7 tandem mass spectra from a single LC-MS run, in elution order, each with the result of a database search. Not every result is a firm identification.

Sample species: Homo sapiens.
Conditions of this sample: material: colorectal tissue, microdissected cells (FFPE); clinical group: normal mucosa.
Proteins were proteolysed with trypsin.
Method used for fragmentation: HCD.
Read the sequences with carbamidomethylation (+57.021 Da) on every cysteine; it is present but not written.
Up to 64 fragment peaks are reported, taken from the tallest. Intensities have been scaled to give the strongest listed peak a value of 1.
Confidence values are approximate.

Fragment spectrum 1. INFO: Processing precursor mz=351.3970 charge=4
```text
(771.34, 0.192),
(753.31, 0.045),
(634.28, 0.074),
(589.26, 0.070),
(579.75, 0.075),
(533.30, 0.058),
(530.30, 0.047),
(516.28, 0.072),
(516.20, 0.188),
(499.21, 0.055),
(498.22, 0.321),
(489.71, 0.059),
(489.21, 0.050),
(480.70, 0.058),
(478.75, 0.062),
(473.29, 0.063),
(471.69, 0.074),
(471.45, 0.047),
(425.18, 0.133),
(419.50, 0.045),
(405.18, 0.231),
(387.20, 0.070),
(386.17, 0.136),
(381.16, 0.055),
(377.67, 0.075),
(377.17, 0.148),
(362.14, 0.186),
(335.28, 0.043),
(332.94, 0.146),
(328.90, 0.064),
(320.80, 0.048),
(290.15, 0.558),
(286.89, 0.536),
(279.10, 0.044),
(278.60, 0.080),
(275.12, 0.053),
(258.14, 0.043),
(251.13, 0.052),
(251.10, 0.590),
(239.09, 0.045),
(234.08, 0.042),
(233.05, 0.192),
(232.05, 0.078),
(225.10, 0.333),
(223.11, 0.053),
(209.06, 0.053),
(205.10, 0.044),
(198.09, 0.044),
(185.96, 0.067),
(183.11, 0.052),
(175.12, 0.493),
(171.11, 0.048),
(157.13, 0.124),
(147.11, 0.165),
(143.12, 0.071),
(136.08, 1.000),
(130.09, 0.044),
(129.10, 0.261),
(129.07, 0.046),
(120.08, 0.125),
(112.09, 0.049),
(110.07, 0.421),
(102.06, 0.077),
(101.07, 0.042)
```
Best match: EN[Deamidated]YSHHTQDDR
Probability: 99%
Molecular formula: C56H79N19O24
Protein: TATA-binding protein-associated factor 2N (TAF15, Q92804)
Fragment annotation:
101.07  imm(Q)
102.06  a1
110.07  imm(H)
112.09  imm(R-NH3)
136.08  imm(Y)
175.12  y1
223.11  internal-YS-CO
225.10  internal-SH
251.10  internal-YS
275.12  internal-HH
290.15  y2
377.17  y6-H2O 2+
377.67  y6-NH3 2+
386.17  y6 2+
405.18  y3
425.18  y10 3+
489.21  y8-H2O 2+
489.71  y8-NH3 2+
498.22  y8 2+
516.20  y4-NH3
579.75  y9 2+
634.28  y5
771.34  y6

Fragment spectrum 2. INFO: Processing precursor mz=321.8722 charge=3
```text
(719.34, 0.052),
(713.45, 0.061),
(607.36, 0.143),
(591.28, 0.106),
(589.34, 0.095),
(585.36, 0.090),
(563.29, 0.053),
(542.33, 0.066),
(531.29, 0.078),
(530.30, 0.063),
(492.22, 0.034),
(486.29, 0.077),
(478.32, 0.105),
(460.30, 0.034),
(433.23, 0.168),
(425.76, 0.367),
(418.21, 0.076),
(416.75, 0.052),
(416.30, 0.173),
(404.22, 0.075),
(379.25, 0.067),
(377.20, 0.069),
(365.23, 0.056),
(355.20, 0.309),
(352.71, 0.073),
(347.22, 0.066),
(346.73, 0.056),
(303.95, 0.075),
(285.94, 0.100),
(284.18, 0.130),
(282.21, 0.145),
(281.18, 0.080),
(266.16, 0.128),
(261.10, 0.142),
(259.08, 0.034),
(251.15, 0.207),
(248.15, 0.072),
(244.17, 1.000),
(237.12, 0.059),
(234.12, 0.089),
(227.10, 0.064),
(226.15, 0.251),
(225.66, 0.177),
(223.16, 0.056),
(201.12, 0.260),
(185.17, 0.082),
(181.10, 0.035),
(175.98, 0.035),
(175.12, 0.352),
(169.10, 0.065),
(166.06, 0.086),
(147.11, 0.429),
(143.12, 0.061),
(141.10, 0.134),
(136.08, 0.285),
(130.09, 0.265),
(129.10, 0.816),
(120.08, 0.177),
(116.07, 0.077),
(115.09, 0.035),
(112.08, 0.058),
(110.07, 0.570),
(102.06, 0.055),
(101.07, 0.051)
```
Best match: LHKVIEPK
Probability: 99%
Molecular formula: C45H78N12O11
Protein: Methanethiol oxidase (SELENBP1, Q13228)
Fragment annotation:
102.06  imm(E)
110.07  imm(H)
129.10  y1-H2O
130.09  y1-NH3
147.11  y1
223.16  a2
226.15  y2-H2O
227.10  internal-EP
244.17  y2
251.15  b2
266.16  internal-HK
284.18  y5-H2O 2+
355.20  y3-H2O
365.23  internal-HKV
379.25  b3
416.75  y7-H2O 2+
425.76  y7 2+
460.30  b4-H2O
478.32  b4
486.29  y4
585.36  y5
713.45  y6

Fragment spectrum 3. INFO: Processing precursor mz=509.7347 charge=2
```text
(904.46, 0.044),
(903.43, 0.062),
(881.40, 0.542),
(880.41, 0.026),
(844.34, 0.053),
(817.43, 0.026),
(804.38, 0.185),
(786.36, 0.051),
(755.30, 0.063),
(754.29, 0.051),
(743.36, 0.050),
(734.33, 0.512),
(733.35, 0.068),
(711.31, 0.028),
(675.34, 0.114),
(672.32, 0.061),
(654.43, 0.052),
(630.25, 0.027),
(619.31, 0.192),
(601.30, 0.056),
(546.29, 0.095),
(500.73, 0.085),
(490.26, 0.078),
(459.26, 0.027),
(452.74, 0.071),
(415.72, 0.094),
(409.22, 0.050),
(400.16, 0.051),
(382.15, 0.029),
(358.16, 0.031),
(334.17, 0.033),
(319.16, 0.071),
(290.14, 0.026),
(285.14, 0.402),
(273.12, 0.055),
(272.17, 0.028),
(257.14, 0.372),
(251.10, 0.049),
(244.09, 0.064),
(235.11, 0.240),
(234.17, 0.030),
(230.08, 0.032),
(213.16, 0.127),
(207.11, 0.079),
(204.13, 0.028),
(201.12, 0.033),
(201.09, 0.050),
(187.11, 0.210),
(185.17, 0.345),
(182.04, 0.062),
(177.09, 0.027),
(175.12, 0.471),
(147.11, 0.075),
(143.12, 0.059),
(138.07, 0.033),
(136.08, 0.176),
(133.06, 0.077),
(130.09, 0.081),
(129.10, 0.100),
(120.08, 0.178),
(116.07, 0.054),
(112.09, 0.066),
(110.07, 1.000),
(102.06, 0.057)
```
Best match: HFDETVN[Deamidated]R
Probability: 99%
Molecular formula: C43H63N13O16
Protein: Dolichyl-diphosphooligosaccharide--protein glycosyltransferase subunit 1 (RPN1, P04843)
Fragment annotation:
102.06  imm(E)
110.07  imm(H)
112.09  imm(R-NH3)
120.08  imm(F)
175.12  y1
201.12  internal-TV
257.14  a2
273.12  y2-NH3
285.14  b2
290.14  y2
382.15  b3-H2O
400.16  b3
490.26  y4
500.73  prec-H2O 2+
601.30  y5-H2O
619.31  y5
630.25  b5
711.31  b6-H2O
734.33  y6
844.34  b7
881.40  y7

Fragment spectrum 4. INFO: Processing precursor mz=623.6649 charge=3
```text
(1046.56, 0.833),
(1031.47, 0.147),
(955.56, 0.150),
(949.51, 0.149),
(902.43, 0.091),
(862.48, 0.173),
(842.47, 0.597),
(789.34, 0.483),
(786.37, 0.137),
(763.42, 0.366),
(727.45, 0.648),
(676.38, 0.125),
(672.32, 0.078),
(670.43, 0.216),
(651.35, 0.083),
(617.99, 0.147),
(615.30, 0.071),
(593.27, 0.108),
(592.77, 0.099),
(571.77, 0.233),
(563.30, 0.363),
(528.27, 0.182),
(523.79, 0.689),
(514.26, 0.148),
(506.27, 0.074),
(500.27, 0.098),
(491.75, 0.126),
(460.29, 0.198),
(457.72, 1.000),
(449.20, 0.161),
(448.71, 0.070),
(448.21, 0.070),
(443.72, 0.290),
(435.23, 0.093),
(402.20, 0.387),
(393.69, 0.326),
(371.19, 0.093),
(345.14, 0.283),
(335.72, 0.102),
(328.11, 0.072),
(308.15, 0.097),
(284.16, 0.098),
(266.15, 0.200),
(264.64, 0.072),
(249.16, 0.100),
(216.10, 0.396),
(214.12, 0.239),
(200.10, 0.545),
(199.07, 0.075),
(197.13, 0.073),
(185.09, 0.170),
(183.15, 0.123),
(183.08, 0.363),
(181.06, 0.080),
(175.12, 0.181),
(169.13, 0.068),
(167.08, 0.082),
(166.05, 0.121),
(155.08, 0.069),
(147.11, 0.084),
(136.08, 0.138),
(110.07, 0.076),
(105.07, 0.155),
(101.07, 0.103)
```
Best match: RFSHSGNQLDGPITALR
Probability: 99%
Molecular formula: C80H129N27O25
Protein: Zymogen granule membrane protein 16 (ZG16, O60844)
Fragment annotation:
101.07  imm(Q)
110.07  imm(H)
175.12  y1
264.64  b4 2+
308.15  b5 2+
335.72  y6 2+
393.69  b7 2+
448.71  b8-H2O 2+
449.20  b8-NH3 2+
457.72  b8 2+
460.29  y4
514.26  b9 2+
528.27  b4
571.77  b10 2+
615.30  b5
617.99  prec-NH3 3+
670.43  y6
672.32  b6
727.45  y7
786.37  b7
842.47  y8
955.56  y9

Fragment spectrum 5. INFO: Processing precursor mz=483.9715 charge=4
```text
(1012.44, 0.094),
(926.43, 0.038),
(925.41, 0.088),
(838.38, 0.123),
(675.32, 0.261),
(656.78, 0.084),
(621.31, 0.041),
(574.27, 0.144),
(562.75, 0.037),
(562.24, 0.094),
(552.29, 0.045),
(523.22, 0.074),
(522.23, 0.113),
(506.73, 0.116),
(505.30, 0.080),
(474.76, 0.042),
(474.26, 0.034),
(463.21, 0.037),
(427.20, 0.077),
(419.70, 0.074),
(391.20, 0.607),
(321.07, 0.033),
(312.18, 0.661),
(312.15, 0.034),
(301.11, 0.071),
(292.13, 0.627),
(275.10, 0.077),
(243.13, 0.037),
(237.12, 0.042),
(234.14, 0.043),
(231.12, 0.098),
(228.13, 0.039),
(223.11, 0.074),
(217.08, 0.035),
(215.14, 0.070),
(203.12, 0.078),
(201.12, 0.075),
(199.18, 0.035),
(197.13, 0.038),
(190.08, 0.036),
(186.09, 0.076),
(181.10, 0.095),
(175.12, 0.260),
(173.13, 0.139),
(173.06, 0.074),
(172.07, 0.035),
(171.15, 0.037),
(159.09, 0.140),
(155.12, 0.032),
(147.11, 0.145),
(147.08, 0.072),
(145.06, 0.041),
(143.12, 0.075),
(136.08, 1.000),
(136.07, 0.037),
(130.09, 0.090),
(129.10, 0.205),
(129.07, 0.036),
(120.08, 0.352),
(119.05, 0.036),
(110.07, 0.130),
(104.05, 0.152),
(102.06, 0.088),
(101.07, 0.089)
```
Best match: YQVMVN[Deamidated]GQSSYTFDHR
Probability: 90%
Competing matches: YQVMVNGQ[Deamidated]SSYTFDHR (prob. 10%)
Same sequence; the site is what is uncertain.
Molecular formula: C84H121N23O28S
Protein: Galectin-10 (CLC, Q05315)
Fragment annotation (first sequence):
101.07  imm(Q)
104.05  imm(M)
110.07  imm(H)
120.08  imm(F)
136.08  imm(Y)
145.06  internal-N[Deamidated]G-CO
173.06  internal-N[Deamidated]G
175.12  y1
186.09  internal-GQ
203.12  internal-VM-CO
228.13  internal-QV
231.12  internal-VM
275.10  b2-NH3
292.13  b2
301.11  internal-N[Deamidated]GQ
312.18  y2
391.20  b3
419.70  y6 2+
427.20  y3
463.21  y7 2+
506.73  y8 2+
522.23  b4
562.24  y9-NH3 2+
574.27  y4
621.31  b5
656.78  y11 2+
675.32  y5
838.38  y6
925.41  y7
1012.44  y8

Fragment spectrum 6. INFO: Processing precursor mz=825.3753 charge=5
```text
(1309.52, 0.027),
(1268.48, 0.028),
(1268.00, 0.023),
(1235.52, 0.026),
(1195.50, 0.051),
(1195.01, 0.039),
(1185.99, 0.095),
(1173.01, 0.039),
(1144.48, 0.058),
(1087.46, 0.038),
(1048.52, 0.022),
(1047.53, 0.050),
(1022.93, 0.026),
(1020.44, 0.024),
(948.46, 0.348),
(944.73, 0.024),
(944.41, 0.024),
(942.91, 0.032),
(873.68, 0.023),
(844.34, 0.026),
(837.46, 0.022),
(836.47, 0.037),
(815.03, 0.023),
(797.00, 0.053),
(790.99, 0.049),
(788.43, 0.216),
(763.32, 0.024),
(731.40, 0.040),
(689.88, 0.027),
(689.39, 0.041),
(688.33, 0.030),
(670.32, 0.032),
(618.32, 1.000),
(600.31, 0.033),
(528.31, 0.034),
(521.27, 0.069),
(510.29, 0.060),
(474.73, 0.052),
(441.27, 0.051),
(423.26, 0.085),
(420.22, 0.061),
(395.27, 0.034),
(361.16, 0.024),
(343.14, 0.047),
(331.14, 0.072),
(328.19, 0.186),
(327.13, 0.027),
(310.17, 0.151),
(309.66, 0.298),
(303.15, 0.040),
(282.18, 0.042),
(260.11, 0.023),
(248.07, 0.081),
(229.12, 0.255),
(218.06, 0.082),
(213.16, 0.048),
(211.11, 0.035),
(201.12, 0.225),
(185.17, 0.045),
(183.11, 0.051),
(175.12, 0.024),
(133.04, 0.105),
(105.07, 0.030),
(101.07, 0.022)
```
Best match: EVVLSCPN[Deamidated]GGSLTHTYTHIESCQCQDTVCGLPTGTSR
Probability: 55%
Competing matches: EVVLSCPNGGSLTHTYTHIESCQCQDTVCGLPTGTSR via the M+1 peak (prob. 20%); EVVLSCPNGGSLTHTYTHIESCQ[Deamidated]CQDTVCGLPTGTSR (prob. 5%); EVVLSCPNGGSLTHTYTHIESCQCQ[Deamidated]DTVCGLPTGTSR (prob. 5%)
Protein: Mucin-2 (MUC2, Q02817)
Fragment annotation (first sequence):
101.07  imm(Q)
133.04  imm(C(cam))
175.12  y1
185.17  internal-VL-CO
201.12  a2
211.11  b2-H2O
213.16  internal-VL
218.06  internal-CG
229.12  b2
248.07  internal-SC
260.11  internal-VC
309.66  y6 2+
310.17  b3-H2O
327.13  internal-PN[Deamidated]GG
328.19  b3
331.14  internal-CGL
343.14  internal-LSC-H2O
361.16  internal-LSC
420.22  y4
423.26  b4-H2O
441.27  b4
474.73  y9 2+
510.29  b5-H2O
521.27  y5
528.31  b5
600.31  y6-H2O
618.32  y6
670.32  b6-H2O
688.33  b6
731.40  y7
788.43  y8
948.46  y9
1047.53  y10

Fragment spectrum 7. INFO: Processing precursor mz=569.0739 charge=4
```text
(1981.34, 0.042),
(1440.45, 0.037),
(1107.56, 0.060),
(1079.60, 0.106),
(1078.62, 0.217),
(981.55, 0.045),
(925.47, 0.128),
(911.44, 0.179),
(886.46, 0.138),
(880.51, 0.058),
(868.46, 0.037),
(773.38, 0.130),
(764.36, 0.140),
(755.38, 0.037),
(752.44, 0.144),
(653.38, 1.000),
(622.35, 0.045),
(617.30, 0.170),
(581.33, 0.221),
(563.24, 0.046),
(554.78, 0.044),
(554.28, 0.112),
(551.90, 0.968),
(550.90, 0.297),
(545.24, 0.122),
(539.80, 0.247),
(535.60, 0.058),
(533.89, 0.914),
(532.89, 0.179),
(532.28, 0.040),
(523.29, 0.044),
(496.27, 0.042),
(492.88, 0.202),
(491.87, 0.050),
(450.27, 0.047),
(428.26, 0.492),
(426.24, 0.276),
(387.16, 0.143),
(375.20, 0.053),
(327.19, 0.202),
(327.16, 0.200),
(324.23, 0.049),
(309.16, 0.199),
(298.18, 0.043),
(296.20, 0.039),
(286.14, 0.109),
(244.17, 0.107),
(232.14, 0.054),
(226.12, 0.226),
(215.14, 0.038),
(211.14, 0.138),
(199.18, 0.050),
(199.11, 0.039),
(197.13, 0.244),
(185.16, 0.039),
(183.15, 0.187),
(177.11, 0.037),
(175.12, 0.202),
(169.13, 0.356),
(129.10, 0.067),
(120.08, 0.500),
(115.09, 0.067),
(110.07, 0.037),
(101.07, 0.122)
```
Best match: EFQASPLLLPVPTQVPQPVGR
Probability: 99%
Molecular formula: C105H169N27O29
Protein: Coiled-coil domain-containing protein 22 (CCDC22, O60826)
Fragment annotation:
101.07  imm(Q)
120.08  imm(F)
175.12  y1
232.14  y2
298.18  internal-SPL
309.16  internal-PTQ-H2O
324.23  internal-PLL
327.16  internal-PTQ
327.19  y6 2+
387.16  b3-H2O
426.24  internal-VPTQ
428.26  y4
523.29  internal-PVPTQ
539.80  y10 2+
545.24  b5-H2O
563.24  b5
622.35  internal-PVPTQV
653.38  y6
752.44  y7
755.38  b7-H2O
773.38  b7
868.46  b8-H2O
880.51  y8
886.46  b8
981.55  y9
1078.62  y10
1079.60  b10-NH3